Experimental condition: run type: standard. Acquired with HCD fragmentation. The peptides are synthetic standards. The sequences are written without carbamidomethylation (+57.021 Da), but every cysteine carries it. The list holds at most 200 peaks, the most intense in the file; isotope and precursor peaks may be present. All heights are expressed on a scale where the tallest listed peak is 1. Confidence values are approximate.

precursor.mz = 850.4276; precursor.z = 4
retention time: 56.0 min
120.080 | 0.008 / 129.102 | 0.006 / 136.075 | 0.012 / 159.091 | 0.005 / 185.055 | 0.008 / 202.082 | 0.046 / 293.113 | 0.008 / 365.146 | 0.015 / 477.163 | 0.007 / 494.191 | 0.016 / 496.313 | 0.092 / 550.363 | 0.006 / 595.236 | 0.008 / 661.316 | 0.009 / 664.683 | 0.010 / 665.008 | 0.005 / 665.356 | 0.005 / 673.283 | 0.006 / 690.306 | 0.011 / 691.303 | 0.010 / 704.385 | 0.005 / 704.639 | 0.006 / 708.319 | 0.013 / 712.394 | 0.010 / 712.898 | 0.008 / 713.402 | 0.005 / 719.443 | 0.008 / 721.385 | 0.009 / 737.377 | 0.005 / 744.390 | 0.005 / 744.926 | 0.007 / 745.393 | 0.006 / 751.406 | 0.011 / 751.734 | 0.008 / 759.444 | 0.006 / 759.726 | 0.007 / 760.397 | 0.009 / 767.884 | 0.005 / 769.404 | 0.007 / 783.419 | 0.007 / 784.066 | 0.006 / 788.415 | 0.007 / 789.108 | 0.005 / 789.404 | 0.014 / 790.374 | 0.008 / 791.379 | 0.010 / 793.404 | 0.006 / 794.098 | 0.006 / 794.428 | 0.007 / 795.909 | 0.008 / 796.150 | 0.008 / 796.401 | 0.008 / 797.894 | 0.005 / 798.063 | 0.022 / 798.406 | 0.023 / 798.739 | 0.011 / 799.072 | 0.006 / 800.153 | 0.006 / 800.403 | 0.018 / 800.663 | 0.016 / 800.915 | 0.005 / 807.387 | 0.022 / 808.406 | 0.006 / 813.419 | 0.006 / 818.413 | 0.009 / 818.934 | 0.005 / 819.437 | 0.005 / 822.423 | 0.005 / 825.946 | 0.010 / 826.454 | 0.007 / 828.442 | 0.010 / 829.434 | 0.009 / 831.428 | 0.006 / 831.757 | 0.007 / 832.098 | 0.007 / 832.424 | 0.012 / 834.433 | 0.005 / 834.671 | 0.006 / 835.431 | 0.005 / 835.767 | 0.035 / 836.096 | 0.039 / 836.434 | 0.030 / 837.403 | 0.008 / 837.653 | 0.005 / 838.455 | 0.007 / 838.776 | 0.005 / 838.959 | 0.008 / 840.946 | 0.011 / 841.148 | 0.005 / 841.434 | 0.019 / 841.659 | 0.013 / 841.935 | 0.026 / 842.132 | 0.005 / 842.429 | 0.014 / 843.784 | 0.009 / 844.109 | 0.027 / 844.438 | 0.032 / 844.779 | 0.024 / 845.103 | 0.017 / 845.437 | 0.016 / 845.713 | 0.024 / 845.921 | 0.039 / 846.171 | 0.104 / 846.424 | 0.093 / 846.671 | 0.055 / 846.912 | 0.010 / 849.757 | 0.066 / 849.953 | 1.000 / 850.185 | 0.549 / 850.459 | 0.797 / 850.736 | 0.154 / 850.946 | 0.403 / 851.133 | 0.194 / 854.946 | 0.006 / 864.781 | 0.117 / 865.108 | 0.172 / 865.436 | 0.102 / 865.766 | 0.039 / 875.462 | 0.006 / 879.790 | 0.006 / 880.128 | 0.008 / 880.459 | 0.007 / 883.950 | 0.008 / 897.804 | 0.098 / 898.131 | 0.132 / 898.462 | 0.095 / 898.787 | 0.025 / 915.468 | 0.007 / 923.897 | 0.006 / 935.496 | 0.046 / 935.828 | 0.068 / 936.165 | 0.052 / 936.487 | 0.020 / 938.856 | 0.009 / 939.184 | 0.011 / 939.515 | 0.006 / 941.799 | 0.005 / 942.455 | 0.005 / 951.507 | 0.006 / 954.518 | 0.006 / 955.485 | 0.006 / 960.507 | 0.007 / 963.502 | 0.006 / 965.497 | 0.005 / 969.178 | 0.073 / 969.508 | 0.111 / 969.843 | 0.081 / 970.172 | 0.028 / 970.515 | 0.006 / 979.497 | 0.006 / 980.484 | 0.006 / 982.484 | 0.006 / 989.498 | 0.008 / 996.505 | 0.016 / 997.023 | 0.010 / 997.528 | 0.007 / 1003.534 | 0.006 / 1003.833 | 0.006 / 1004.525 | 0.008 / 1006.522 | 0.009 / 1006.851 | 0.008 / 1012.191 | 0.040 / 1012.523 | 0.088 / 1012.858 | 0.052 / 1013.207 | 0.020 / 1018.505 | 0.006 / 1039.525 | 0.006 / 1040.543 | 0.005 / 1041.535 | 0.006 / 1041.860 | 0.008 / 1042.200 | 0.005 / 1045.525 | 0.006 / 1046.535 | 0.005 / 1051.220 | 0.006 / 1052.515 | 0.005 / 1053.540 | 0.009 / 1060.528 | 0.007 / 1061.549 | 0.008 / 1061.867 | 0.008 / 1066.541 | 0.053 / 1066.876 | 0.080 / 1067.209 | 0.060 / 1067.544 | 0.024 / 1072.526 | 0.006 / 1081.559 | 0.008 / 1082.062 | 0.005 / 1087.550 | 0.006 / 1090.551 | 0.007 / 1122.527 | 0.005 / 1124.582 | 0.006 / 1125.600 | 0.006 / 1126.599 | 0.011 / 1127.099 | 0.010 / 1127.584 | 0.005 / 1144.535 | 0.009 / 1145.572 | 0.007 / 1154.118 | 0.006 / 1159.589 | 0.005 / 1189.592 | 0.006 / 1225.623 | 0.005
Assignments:
835.43,y14++
883.95,y15++ +P
996.51,y17++ +PK
664.68,y17+++
1081.56,y19++ +GL
721.39,y19+++
759.73,y20+++ +D
798.06,y21+++ +D
835.77,y22+++ +L
864.78,y23+++ +S
897.80,y24+++ +V
935.50,y25+++ +L
969.18,y26+++ +T
1012.19,y27+++ +E
1066.54,y28+++ +Y
202.08,b2 +SN
365.15,b3 +Y
494.19,b4 +E
595.24,b5 +T
708.32,b6 +L
807.39,b7 +V
1122.53,b10 +SLD
185.06,b2-NH3
477.16,b4-NH3
690.31,b6-H2O
790.37,b7-NH3
989.50,b9-H2O
808.41,b15-NH3++
845.92,p-H2O++++
846.17,p-NH3++++
293.11,internal-YE
120.08,imm F
136.08,imm Y
159.09,imm W
691.30,b6-H2O iso1
836.10,y22+++ iso1
836.43,y22+++ iso2
846.42,p-NH3++++ iso1
846.67,p-NH3++++ iso2
865.11,y23+++ iso1
865.44,y23+++ iso2
865.77,y23+++ iso3
898.13,y24+++ iso1
898.46,y24+++ iso2
935.83,y25+++ iso1
936.17,y25+++ iso2
969.51,y26+++ iso1
969.84,y26+++ iso2
970.17,y26+++ iso3
1012.52,y27+++ iso1
1012.86,y27+++ iso2
1066.88,y28+++ iso1
1067.21,y28+++ iso2
1067.54,y28+++ iso3
1082.06,y19++ iso1
Top hit: SNYETLVSLDDGLPKPELISWIEHGGEPFR (0.90)
Modifications: none; Calculated monoisotopic mass: 3397.6830 Da; Matched intensity: 34%; Bonds covered: 13 of 29; Order not shown by the fragments: S1-N2, G12-L13, P14-K15, E17-R30